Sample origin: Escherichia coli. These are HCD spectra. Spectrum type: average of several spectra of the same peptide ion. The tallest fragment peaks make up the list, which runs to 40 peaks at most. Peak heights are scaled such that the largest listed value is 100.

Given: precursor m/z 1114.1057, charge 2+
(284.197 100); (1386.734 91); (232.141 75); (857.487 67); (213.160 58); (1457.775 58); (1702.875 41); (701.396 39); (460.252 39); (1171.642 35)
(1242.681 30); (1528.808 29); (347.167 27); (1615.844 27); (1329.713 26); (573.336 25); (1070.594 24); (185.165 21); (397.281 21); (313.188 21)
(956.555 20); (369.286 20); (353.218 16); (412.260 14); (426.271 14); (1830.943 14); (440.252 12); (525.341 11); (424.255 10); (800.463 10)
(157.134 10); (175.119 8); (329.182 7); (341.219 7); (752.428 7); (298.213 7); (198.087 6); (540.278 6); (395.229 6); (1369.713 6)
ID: VLALQSSAAGSATNVGVQILD(+57.02)R (0.99)
Matched intensity: 85% | Bond coverage: 20 of 21 | Protein: Type-1 fimbrial protein, A chain (fimA, P04128) | Protein positions: 108-129 | Taxon: Escherichia coli
Fragment annotation:
284.197,b3
1386.734,y13
857.487,y7
213.160,b2
1457.775,y14
1702.875,y17
701.396,y5
460.252,y3
1171.642,y10
1242.681,y11
1528.808,y15
347.167,y2
1615.844,y16
1329.713,y12
573.336,y4
1070.594,y9
185.165,a2
397.281,b4
313.188,internal-ALQ
956.555,y8
369.286,a4
426.271,internal-LALQ
1830.943,y18
525.341,b5
800.463,y6
175.119,y1
329.182,internal-LQS
341.219,internal-VQI
752.428,b8-H2O
298.213,internal-LAL
1369.713,y13-NH3